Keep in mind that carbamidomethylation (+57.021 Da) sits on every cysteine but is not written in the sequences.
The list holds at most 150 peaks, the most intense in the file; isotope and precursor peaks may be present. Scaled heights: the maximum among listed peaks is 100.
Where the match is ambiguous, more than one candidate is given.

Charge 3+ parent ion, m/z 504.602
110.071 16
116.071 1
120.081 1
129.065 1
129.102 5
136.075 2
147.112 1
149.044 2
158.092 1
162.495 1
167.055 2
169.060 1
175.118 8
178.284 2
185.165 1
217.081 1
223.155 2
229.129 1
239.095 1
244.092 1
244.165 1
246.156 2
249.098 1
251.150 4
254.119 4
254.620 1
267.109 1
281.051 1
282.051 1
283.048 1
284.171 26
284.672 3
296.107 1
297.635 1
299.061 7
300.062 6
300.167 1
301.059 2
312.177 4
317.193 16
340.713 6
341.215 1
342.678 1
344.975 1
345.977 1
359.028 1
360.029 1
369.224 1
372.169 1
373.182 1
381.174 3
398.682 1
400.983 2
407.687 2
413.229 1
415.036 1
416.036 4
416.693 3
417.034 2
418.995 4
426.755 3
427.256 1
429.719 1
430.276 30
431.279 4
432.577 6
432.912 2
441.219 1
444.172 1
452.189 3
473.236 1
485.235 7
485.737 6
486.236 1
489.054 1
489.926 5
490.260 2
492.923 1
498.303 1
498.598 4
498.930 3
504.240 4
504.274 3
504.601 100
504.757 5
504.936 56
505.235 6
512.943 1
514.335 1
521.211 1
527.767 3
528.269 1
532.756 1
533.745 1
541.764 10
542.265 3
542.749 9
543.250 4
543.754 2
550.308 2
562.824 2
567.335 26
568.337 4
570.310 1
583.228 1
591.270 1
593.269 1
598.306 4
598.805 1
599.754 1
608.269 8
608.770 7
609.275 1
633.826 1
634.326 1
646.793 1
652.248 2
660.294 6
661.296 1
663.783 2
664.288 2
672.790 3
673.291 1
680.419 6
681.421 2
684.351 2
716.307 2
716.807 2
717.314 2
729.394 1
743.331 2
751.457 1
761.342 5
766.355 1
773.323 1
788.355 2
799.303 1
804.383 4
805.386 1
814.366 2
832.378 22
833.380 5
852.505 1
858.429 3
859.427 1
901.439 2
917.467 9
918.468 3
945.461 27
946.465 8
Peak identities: y1 +R 175.12 | y2 +A 246.16 | y3 +A 317.19 | y4 +L 430.28 | y5 +H 567.34 | y5^2 284.17 | y6 +L 680.42 | y6^2 340.71 | y7 +A 751.46 | y8 +T 852.51 | y8^2 426.76 | y11^2 +TGE 570.31 | y12^3 +R 432.58 | b2 +TD 217.08 | b3 +R 373.18 | b6 +TGE 660.29 | b7 +T 761.34 | b7^2 381.17 | b8 +A 832.38 | b8^2 416.69 | b9 +L 945.46 | b9^2 473.24 | b10^2 +H 541.76 | b11^2 +L 598.31 | b12^2 +A 633.83 | y1-NH3 158.09 | y2-NH3 229.13 | y3-NH3 300.17 | y5-NH3 550.31 | b7-H2O 743.33 | b7-H2O^2 372.17 | b8-H2O 814.37 | b8-H2O^2 407.69 | b10-H2O^2 532.76 | a8 804.38 | a9 917.47 | prec-H2O^3 498.60 | prec^3 504.60 | internal-LH-CO 223.16 | internal-LH 251.15 | imm(H) 110.07 | y5^2 13C 284.67 | y6^2 13C 341.22 | y8^2 13C 427.26 | y4 13C 431.28 | y12^3 13C 432.91 | prec-H2O^3 13C 498.93 | prec^3 13C 504.94 | b10^2 13C 542.27 | y5 13C 568.34 | b11^2 13C 598.81 | b12^2 13C 634.33 | b6 13C 661.30 | y6 13C 681.42 | a8 13C 805.39 | b8 13C 833.38 | a9 13C 918.47 | b9 13C 946.47
Candidate sequences:
  TDRTGETALHLAAR | confident
Modified residues: none
Formula: C62H106N22O22
Matched intensity: 70%
Precursor neutral mass: 1510.784 Da

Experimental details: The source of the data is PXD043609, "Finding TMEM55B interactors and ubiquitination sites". Species sampled: Homo sapiens. Sample details: strain: U2OS; material: cells; genotype: overexpression of TMEM55B-GFP; extract: GFP immunoprecipitation, gel bands. The proteins underwent trypsin digestion. Run on Orbitrap Fusion Lumos, fragmented with HCD.